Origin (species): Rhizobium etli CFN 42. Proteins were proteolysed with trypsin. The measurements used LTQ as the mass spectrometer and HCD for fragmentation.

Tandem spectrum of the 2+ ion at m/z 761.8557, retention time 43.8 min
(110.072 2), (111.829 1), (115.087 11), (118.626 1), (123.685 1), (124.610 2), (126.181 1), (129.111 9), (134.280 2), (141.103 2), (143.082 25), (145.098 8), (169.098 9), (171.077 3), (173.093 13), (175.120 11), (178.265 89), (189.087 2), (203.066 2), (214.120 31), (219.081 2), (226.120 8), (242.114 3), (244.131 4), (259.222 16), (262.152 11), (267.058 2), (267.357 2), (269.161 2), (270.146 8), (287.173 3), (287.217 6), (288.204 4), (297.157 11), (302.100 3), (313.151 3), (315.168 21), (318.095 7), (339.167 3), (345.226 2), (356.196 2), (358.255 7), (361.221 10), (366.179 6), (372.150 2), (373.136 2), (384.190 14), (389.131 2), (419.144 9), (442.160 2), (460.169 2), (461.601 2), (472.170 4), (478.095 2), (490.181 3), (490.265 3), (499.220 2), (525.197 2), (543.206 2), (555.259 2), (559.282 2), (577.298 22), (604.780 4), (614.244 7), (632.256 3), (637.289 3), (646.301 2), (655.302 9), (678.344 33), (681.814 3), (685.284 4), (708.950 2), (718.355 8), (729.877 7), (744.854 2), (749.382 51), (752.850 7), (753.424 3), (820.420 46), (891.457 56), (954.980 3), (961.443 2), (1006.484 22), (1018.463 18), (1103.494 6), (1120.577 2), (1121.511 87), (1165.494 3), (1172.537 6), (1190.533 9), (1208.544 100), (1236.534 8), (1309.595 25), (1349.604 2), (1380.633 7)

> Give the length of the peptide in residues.
16 amino acid residues.

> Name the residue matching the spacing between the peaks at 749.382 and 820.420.
With a residue mass of 71.037, alanine (A) matches the gap of 71.038.

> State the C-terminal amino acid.
It is arginine (R).

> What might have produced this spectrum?
AAATSN[Deamidated]DAAATSEVSR (very strong, 99%)

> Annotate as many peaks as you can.
115.087 is a2, 143.082 is b2, 145.098 is internal-AT-CO, 171.077 is internal-TS-H2O, 173.093 is internal-AT, 175.120 is y1, 189.087 is internal-TS, 203.066 is internal-SN[Deamidated], 214.120 is b3, 226.120 is internal-AAT-H2O, 244.131 is internal-AAT, 262.152 is y2, 287.173 is a4, 297.157 is b4-H2O, 302.100 is internal-N[Deamidated]DA, 315.168 is b4, 318.095 is internal-SN[Deamidated]D, 361.221 is y3, 373.136 is internal-N[Deamidated]DAA, 384.190 is b5-H2O, 389.131 is internal-SN[Deamidated]DA, 419.144 is internal-TSN[Deamidated]D, 490.265 is y4, 499.220 is b6-H2O, 559.282 is y5-H2O, 577.298 is y5, 604.780 is y12++, 614.244 is b7-H2O, 632.256 is b7, 646.301 is y13-H2O++, 655.302 is y13++, 678.344 is y6, 681.814 is y14-H2O++, 685.284 is b8-H2O, 749.382 is y7, 752.850 is parent-H2O++, 820.420 is y8, 891.457 is y9, 1006.484 is y10, 1103.494 is y11-H2O, 1121.511 is y11, 1190.533 is y12-H2O, 1208.544 is y12, 1309.595 is y13, 1380.633 is y14

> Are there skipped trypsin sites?
Missed cleavages: none.